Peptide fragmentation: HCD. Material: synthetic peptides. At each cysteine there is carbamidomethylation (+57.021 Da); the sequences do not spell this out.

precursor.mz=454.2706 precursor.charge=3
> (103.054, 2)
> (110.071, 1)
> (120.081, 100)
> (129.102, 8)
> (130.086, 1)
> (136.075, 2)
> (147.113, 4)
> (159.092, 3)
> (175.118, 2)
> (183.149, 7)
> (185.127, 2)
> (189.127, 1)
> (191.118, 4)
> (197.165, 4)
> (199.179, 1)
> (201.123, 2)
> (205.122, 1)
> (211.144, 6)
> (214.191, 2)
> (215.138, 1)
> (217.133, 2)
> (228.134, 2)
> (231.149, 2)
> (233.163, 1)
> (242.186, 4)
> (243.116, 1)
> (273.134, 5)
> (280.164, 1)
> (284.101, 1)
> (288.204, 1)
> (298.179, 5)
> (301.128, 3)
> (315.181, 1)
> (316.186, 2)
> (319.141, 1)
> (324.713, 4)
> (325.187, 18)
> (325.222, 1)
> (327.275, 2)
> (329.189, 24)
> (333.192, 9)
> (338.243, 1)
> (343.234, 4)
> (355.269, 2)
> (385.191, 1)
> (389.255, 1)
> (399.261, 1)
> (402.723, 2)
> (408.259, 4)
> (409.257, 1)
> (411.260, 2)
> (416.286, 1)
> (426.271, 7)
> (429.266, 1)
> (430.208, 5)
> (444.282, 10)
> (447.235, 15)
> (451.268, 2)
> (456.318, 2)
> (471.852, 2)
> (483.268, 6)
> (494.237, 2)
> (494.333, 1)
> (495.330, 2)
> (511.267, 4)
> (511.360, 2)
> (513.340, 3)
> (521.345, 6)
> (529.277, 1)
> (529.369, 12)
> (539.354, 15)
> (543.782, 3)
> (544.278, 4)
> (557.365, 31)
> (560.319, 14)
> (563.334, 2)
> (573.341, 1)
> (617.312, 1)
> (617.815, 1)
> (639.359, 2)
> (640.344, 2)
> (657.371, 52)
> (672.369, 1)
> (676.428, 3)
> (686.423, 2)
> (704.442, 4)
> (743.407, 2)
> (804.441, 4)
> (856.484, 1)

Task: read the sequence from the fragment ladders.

Precursor neutral mass is 1359.790 Da (m/z 454.2706, charge state 3+).

y ladder, read from the C-terminal end, beginning with water plus a proton (19.018):
y1 147.113: +128.095 = K
y2 333.192: +186.079 = W
y3 447.235: +114.043 = N
y4 560.319: +113.084 = L/I
y5 657.371: +97.052 = P
y6 804.441: +147.070 = F
Whole peptide (MH+) minus the last y ion: 556.36 = a gap that this step does not resolve

b-ion series, N-terminus onward, starting at 1.007 (a proton):
b2 242.186: +241.179 = a gap that could be K + L/I
b3 343.234: +101.048 = T
b4 444.282: +101.048 = T
b5 557.365: +113.083 = L/I

What the steps support is <241.179>TTLFPLNWK; they leave the rest open. Any L could be I.

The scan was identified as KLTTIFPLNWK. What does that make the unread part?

Gap 241.179 -> KL (241.179)
Peptide mass: 1359.791 Da (calculated).

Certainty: firm, 99%
Fragment matches:
147.11,y1
333.19,y2
447.24,y3
560.32,y4
657.37,y5
329.19,y5^2
804.44,y6
402.72,y6^2
242.19,b2
343.23,b3
444.28,b4
557.37,b5
129.10,y1-H2O
130.09,y1-NH3
315.18,y2-H2O
430.21,y3-NH3
640.34,y5-NH3
325.22,b3-H2O
426.27,b4-H2O
539.35,b5-H2O
686.42,b6-H2O
214.19,a2
416.29,a4
529.37,a5
183.15,internal PL-CO
211.14,internal PL
215.14,internal LT
228.13,internal LN
273.13,internal NW-CO
298.18,internal LTT-H2O
301.13,internal NW
316.19,internal LTT
325.19,internal PLN
511.27,internal PLNW
120.08,F immonium
159.09,W immonium